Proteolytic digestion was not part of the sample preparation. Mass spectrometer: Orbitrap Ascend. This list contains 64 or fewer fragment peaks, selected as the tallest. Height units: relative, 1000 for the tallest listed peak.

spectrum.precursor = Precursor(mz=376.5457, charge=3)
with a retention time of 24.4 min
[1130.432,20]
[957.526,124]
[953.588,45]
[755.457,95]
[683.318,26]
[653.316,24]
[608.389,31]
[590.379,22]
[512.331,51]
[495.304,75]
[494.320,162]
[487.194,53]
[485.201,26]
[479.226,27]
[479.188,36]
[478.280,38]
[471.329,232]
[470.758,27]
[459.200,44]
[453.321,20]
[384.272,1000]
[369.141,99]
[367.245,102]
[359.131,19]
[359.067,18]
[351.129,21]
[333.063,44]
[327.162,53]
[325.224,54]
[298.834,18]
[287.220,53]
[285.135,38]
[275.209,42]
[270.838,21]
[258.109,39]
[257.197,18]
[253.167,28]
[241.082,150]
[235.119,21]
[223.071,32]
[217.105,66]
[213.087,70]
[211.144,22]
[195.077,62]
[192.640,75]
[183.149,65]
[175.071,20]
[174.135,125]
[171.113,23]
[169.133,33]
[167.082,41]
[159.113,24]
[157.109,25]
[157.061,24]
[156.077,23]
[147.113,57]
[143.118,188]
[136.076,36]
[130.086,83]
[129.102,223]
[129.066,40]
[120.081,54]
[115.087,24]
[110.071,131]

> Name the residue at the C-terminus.
K, lysine.

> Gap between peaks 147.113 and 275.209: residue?
A residue mass of 128.095, that of lysine (K), matches the observed gap of 128.096.

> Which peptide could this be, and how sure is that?
AVSDFHPVKK (99%)

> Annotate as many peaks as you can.
y1 147.113, y2 275.209, y4 471.329, y5 608.389, y6 755.457, b2 171.113, y1-H2O 129.102, y1-NH3 130.086, y2-H2O 257.197, y4-H2O 453.321, a2 143.118, internal PVK 325.224, internal SDFH 487.194, immonium H 110.071, immonium F 120.081

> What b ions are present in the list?
b2.

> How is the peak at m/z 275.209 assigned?
Identity of m/z 275.209: y2 - the last 2 residues (KK), charge 1+.

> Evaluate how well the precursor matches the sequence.
Theory gives m/z 376.5451; the error is then +1.6 ppm.